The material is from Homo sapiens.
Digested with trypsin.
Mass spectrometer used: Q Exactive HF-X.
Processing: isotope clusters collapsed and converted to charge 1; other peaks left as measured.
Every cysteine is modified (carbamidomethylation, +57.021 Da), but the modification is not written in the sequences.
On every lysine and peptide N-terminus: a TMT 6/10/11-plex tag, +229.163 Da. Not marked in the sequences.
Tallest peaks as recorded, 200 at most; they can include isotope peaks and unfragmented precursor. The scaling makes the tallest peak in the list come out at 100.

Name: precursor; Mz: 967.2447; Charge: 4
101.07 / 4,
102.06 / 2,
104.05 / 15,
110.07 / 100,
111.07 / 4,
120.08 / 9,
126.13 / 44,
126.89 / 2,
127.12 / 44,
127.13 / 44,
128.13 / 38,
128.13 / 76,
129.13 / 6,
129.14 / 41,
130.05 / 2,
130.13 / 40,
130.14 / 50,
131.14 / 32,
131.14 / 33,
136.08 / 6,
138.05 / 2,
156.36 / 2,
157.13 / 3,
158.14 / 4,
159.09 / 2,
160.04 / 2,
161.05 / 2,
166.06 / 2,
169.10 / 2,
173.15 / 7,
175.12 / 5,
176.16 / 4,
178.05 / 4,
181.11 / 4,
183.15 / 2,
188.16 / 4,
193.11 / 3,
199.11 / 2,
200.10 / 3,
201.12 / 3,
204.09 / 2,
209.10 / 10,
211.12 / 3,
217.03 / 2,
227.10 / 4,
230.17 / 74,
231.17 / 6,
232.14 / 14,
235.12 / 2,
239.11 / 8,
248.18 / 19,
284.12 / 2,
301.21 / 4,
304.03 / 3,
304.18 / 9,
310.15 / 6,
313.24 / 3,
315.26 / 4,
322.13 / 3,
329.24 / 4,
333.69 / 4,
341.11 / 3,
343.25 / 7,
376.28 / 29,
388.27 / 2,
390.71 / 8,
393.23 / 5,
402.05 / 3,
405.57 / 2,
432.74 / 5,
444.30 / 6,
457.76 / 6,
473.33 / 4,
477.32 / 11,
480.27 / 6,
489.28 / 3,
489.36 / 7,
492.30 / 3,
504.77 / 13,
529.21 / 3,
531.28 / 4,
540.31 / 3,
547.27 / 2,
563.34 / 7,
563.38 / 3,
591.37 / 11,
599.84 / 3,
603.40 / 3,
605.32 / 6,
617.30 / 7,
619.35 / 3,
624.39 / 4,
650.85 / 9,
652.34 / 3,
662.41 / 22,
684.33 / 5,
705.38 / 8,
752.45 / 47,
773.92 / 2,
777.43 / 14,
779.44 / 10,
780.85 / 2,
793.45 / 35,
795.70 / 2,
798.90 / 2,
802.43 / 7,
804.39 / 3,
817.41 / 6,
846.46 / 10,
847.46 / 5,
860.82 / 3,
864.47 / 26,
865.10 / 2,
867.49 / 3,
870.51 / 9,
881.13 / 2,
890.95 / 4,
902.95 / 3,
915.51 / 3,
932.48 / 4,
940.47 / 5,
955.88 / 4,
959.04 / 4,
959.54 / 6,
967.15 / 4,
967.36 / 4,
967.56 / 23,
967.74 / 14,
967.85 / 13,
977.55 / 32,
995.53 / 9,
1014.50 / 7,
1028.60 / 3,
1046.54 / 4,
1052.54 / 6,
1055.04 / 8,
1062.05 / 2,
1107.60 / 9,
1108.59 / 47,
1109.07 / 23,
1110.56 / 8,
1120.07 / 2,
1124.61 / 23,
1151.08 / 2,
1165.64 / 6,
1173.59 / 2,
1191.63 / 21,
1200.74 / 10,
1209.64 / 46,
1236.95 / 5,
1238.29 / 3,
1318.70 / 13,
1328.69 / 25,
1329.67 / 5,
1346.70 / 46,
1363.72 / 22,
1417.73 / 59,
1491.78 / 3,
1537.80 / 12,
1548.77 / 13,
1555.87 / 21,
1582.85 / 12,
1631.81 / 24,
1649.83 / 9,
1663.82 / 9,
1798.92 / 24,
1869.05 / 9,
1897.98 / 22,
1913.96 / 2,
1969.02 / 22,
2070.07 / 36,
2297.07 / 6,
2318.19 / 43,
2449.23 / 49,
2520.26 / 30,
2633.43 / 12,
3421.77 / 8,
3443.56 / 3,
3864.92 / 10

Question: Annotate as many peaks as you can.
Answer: 376.28 y_1, 477.32 y_2, 624.39 y_3, 752.45 y_5, 995.53 y_7, 1110.56 y_8, 1582.85 y_10, 1798.92 y_12, 1897.98 y_13, 1969.02 y_14, 2070.07 y_15, 1109.07 y_16^2, 2318.19 y_17, 2449.23 y_18, 2520.26 y_19, 343.25 b_1, 444.30 b_2, 591.37 b_3, 777.43 b_5, 864.47 b_6, 977.55 b_7, 1108.59 b_8, 1209.64 b_9, 1346.70 b_10, 1417.73 b_11, 1548.77 b_12, 1649.83 b_13, 881.13 b_20^3, 547.27 y_8-NH3^2, 890.95 y_12-H2O^2, 1151.08 y_17-NH3^2, 846.46 b_6-H2O, 959.54 b_7-H2O, 1191.63 b_9-H2O, 1328.69 b_10-H2O, 1631.81 b_13-H2O, 940.47 b_15-H2O^2, 315.26 a_1, 563.38 a_3, 1318.70 a_10, 181.11 int(HA-CO), 201.12 int(SL), 209.10 int(HA), 211.12 int(TH-CO), 239.11 int(TH), 310.15 int(THA), 101.07 Imm-Q, 102.06 Imm-E, 104.05 Imm-M, 110.07 Imm-H, 120.08 Imm-F, 230.17 tag ion, 126.13 reporter ion, 127.12 reporter ion, 127.13 reporter ion, 128.13 reporter ion, 128.13 reporter ion, 129.13 reporter ion, 129.14 reporter ion, 130.13 reporter ion, 130.14 reporter ion, 131.14 reporter ion, 131.14 reporter ion, 111.07 Imm-H iso1, 231.17 tag ion iso1, 847.46 b_6-H2O iso1

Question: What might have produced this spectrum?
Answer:
1) LTFGESLMTHAMTFTAVSEKDDQDGAFTK | 0.99

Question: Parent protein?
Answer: Bleomycin hydrolase (BLMH, Q13867), residues 363 to 391.

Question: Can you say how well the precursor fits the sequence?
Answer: theoretical_mz=967.2453; error=-0.7 ppm.

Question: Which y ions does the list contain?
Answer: y1, y2, y3, y5, y7, y8, y10, y12, y13, y14, y15, y16, y17, y18 and y19.

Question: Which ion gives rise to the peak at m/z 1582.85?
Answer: What appears at m/z 1582.85 is y_10, namely the last 10 residues (KDDQDGAFTK), charge 1+.